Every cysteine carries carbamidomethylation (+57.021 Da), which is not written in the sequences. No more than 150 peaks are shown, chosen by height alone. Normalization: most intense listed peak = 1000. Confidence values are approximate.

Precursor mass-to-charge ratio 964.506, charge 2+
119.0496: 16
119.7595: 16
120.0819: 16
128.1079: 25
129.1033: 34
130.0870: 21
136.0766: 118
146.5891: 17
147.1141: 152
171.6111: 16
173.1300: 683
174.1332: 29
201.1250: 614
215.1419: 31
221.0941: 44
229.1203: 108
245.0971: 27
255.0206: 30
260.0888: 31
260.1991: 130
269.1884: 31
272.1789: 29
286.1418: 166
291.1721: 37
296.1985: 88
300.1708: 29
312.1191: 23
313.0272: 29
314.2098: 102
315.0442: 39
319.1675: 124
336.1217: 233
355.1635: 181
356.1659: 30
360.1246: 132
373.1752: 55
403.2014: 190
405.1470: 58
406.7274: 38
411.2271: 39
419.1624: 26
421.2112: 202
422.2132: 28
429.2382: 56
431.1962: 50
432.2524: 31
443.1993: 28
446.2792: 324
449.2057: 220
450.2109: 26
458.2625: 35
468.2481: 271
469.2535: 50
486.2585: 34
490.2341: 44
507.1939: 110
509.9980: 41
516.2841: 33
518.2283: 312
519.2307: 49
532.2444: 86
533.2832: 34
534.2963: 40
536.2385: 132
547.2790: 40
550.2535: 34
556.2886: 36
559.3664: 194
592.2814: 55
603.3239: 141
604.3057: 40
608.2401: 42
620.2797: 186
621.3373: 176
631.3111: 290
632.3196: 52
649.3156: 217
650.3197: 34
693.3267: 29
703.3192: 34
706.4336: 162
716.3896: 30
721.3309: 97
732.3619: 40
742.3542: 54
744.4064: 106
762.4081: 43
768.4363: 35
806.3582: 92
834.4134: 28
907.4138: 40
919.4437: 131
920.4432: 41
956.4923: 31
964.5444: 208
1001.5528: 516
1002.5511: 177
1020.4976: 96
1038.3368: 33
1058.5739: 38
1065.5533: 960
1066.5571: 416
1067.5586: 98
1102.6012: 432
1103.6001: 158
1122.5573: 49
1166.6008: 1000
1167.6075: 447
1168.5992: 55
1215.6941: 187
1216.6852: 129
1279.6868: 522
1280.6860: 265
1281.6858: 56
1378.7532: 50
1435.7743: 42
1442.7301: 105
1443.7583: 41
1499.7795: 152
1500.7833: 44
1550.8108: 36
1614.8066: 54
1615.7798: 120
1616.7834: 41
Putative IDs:
#1 SIIDGYITPM[+15.9949]DFIWLK: high
Molecular formula: C92H138N18O25S; Calculated monoisotopic mass: 1926.9801 Da; Intensity explained: 71%; Backbone bonds with an ion: 12 of 15; Residues the ladder does not order: S1-I2, P9-D11
Fragment annotation: 120.08: F immonium; 129.10: y1-H2O; 130.09: y1-NH3; 136.08: Y immonium; 147.11: y1; 173.13: a2; 174.13: a2 13C; 201.13: b2; 215.14: internal IT; 221.09: internal GY; 229.12: internal ID; 245.10: internal PM[+15.9949]; 260.20: y2; 272.18: internal IW-CO; 286.14: internal IDG; 296.20: b3-H2O; 300.17: internal IW; 314.21: b3; 336.12: internal DGY; 360.12: internal PM[+15.9949]D; 411.23: b4-H2O; 429.24: b4; 446.28: y3; 449.21: internal IDGY; 450.21: internal IDGY 13C; 458.26: a5; 468.25: b5-H2O; 469.25: b5-H2O 13C; 486.26: b5; 507.19: internal PM[+15.9949]DF; 533.28: y8++; 559.37: y4; 620.28: internal PM[+15.9949]DFI; 631.31: b6-H2O; 632.32: b6-H2O 13C; 706.43: y5; 744.41: b7-H2O; 762.41: b7; 806.36: internal PM[+15.9949]DFIW; 1001.55: y8-CH4SO; 1002.55: y8-CH4SO 13C; 1065.55: y8; 1066.56: y8 13C; 1067.56: y8 13C2; 1102.60: y9-CH4SO; 1103.60: y9-CH4SO 13C; 1166.60: y9; 1167.61: y9 13C; 1215.69: y10-CH4SO; 1279.69: y10; 1280.69: y10 13C; 1281.69: y10 13C2; 1378.75: y11-CH4SO; 1435.77: y12-CH4SO; 1499.78: y12; 1500.78: y12 13C; 1550.81: y13-CH4SO; 1614.81: y13

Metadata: The sample was taken from Homo sapiens. The peptides come from proteins digested with trypsin. How were the ions fragmented? By HCD.